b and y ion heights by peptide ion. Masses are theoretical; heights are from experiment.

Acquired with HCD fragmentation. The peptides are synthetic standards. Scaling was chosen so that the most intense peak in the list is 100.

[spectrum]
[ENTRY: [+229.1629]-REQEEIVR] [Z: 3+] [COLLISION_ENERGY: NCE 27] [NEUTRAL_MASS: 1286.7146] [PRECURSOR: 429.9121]
# m/z, I(rel) [%], assignment
175.119, 85, y1+
258.161, 15, b2++
274.187, 32, y2+
386.711, 20, b4++
387.211, 11, y6++
387.271, 48, y3+
451.232, 74, b5++
451.733, 26, y7++
507.775, 86, b6++
515.314, 14, b2+
516.314, 60, y4+
557.309, 100, b7++
645.357, 13, y5+

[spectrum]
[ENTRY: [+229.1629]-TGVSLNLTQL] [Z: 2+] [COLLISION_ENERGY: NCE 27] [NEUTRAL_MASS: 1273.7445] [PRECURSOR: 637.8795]
# m/z, I(rel) [%], assignment
132.102, 2, y1+
260.160, 48, y2+
361.208, 27, y3+
474.292, 3, y4+
487.308, 24, b3+
574.340, 23, b4+
588.335, 2, y5+
687.424, 38, b5+
801.467, 100, b6+
914.551, 75, b7+
1015.599, 72, b8+
1143.657, 2, b9+

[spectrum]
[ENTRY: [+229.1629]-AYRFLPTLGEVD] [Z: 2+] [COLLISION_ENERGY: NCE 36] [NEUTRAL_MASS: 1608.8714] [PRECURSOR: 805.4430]
# m/z, I(rel) [%], assignment
134.045, 6, y1+
233.113, 24, y2+
301.207, 10, b1+
464.271, 3, b2+
489.292, 8, b6++
539.816, 14, b7++
596.358, 16, b8++
620.372, 6, b3+
624.869, 32, b9++
689.390, 100, b10++
730.362, 8, y7+
738.924, 10, b11++
767.440, 5, b4+
880.524, 11, b5+
1078.625, 6, b7+
1248.730, 6, b9+
1309.679, 5, y11+
1377.773, 9, b10+

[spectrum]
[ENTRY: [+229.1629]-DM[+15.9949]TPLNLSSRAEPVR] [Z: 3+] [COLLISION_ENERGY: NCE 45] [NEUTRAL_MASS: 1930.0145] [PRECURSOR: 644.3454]
# m/z, I(rel) [%], assignment
175.119, 100, y1+
274.187, 3, y2+
345.197, 42, b1+
364.214, 4, y6++
371.240, 66, y3+
407.730, 4, y7++
451.246, 2, y8++
492.233, 6, b2+
500.283, 8, y4+
507.788, 2, y9++
564.810, 2, y10++
571.320, 13, y5+
593.280, 14, b3+
621.352, 2, y11++
669.878, 34, y12++
720.402, 3, y13++
803.417, 2, b5+
901.485, 1, y8+
917.460, 1, b6+

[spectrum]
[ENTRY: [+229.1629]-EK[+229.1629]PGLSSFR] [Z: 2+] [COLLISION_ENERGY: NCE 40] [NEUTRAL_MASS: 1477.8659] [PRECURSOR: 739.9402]
# m/z, I(rel) [%], assignment
175.119, 100, y1+
322.187, 19, y2+
359.213, 47, b1+
409.219, 12, y3+
435.776, 15, b4++
492.318, 24, b5++
496.251, 14, y4+
535.834, 33, b6++
560.837, 39, y8++
579.350, 25, b7++
609.336, 9, y5+
652.884, 16, b8++
666.357, 12, y6+
716.471, 51, b2+
763.410, 97, y7+
870.545, 12, b4+
983.629, 10, b5+
1070.661, 10, b6+
1120.668, 46, y8+
1157.693, 11, b7+

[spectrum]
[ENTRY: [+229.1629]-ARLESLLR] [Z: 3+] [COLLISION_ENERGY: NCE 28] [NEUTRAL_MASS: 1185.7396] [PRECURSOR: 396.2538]
# m/z, I(rel) [%], assignment
175.119, 88, y1+
201.147, 2, y3++
229.158, 38, b2++
244.663, 3, y4++
285.700, 3, b3++
288.203, 25, y2+
301.207, 7, b1+
350.221, 45, b4++
365.727, 2, y6++
393.737, 33, b5++
401.287, 28, y3+
443.777, 3, y7++
450.279, 100, b6++
488.319, 80, y4+
506.821, 98, b7++
617.362, 18, y5+
730.446, 8, y6+
786.467, 2, b5+
899.551, 7, b6+

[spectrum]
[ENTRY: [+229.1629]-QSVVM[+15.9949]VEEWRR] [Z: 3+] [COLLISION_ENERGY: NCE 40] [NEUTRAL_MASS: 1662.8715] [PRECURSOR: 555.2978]
# m/z, I(rel) [%], assignment
166.114, 2, y2++
175.119, 83, y1+
259.153, 36, y3++
323.675, 18, y4++
331.220, 5, y2+
358.229, 32, b1+
388.196, 6, y5++
437.730, 11, y6++
445.261, 73, b2+
517.299, 8, y3+
544.329, 100, b3+
643.398, 66, b4+
646.342, 9, y4+
745.387, 3, b10++
775.385, 10, y5+
790.433, 6, b5+
874.453, 6, y6+
1018.544, 1, b7+
1333.666, 1, b9+

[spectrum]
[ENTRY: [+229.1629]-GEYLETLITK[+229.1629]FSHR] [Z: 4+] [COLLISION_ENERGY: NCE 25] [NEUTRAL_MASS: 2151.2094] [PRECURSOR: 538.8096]
# m/z, I(rel) [%], assignment
175.119, 2, y1+
373.228, 5, y7+++
399.210, 3, y3+
410.922, 6, y8+++
416.234, 6, b2+
444.605, 12, y9+++
452.272, 11, y5++
487.619, 4, y10+++
502.796, 61, y6++
525.314, 3, y11+++
546.278, 12, y4+
559.338, 100, y7++
579.298, 46, b3+
615.880, 44, y8++
666.404, 72, y9++
692.382, 36, b4+
730.925, 40, y10++
821.424, 26, b5+
922.472, 19, b6+
1035.556, 9, b7+

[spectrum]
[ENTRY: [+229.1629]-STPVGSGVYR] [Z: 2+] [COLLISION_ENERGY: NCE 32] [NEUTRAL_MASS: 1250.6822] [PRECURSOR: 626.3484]
# m/z, I(rel) [%], assignment
175.119, 46, y1+
317.202, 32, b1+
338.182, 5, y2+
417.727, 2, y8++
418.250, 43, b2+
494.272, 4, y4+
581.304, 4, y5+
614.371, 23, b4+
638.326, 19, y6+
671.393, 10, b5+
737.394, 5, y7+
758.425, 11, b6+
815.446, 68, b7+
834.447, 100, y8+
914.514, 61, b8+
935.495, 36, y9+
1077.578, 30, b9+

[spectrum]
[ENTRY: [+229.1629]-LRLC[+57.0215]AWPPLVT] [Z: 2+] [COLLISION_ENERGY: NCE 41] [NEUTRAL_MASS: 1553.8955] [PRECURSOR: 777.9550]
# m/z, I(rel) [%], assignment
120.066, 3, y1+
219.134, 6, y2+
343.254, 5, b1+
422.257, 20, b5++
429.271, 6, y4+
499.355, 5, b2+
515.297, 64, b6++
526.324, 25, y5+
563.823, 100, b7++
612.350, 20, b8++
612.439, 2, b3+
668.892, 9, b9++
772.470, 10, b4+
843.507, 41, b5+
1029.587, 63, b6+
1126.639, 2, b7+
1336.776, 5, b9+

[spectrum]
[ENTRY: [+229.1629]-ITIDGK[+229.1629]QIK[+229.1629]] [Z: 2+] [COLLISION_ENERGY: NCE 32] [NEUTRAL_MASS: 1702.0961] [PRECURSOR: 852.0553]
# m/z, I(rel) [%], assignment
343.254, 34, b1+
376.276, 47, y1+
444.302, 19, b2+
489.360, 11, y2+
516.352, 100, y5++
557.386, 10, b3+
573.866, 7, y6++
607.879, 10, b7++
617.418, 12, y3+
630.408, 4, y7++
664.421, 15, b8++
672.413, 71, b4+
680.932, 22, y8++
1031.698, 53, y5+
1086.692, 7, b6+
1146.725, 15, y6+
1214.751, 12, b7+
1259.809, 8, y7+
1327.835, 10, b8+
1360.856, 24, y8+